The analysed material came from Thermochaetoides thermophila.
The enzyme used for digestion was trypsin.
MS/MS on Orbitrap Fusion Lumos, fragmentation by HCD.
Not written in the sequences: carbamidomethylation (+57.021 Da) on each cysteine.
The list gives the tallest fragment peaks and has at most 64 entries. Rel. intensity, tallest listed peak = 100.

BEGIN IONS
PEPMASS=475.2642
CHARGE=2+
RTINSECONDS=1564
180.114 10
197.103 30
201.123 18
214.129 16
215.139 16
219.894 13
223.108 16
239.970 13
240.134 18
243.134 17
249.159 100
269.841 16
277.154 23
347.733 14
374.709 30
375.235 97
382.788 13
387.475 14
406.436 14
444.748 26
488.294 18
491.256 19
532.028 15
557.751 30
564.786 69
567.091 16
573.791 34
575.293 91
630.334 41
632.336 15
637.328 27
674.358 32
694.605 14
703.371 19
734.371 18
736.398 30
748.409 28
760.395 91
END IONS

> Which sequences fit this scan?
1) GRVFDVTR (0.95)

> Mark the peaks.
375.235 = y3 | 637.328 = y5 | 736.398 = y6 | 214.129 = b2 | 575.293 = b5 | 674.358 = b6 | 197.103 = b2-NH3